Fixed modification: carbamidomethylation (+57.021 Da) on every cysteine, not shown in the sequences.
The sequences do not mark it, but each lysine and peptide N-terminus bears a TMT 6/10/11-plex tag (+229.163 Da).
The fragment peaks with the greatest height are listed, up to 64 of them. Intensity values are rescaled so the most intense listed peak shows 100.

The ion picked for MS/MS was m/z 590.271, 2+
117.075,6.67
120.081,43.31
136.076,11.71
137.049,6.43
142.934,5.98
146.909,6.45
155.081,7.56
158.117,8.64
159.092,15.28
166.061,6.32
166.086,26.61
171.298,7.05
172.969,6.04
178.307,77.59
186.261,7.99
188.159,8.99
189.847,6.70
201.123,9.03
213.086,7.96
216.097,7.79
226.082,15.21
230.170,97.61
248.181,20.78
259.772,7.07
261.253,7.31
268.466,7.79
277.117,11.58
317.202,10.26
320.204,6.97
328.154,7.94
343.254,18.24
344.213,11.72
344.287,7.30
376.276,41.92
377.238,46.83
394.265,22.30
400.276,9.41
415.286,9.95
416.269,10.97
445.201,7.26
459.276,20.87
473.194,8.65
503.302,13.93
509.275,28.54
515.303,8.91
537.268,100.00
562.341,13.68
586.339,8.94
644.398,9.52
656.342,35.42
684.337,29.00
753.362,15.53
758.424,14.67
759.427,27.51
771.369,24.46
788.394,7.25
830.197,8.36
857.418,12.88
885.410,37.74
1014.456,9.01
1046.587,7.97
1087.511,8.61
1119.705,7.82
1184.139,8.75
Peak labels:
ion	m/z
y1	166.086
b1	377.238
b2	537.268
b3	684.337
b4	771.369
b5	885.410
b6	1014.456
y2-18	277.117
b4-18	753.362
a2	509.275
a3	656.342
a5	857.418
imm F	120.081
cleaved tag	230.170
Top hit: FCFSNEF
Match probability: 0.98
Modifications: only the fixed ones
Theoretical neutral mass: 1178.5269 Da
Explained intensity: 46%
Bonds covered: 6 of 6
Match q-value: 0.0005

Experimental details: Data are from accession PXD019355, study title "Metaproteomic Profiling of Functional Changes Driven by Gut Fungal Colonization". The sample material stems from Mus musculus. Jejunal tissue lysed by bead-beating, trypsin digested, TMT 6-plex labelled, C18 nanoLC 120 min gradient, Orbitrap Fusion Lumos with MS2 and MS3 (SPS) acquisition. Recorded for this sample: material: jejunal tissue. Protein digestion was performed with trypsin. Fragmentation was carried out by HCD, with Orbitrap Fusion Lumos as the instrument.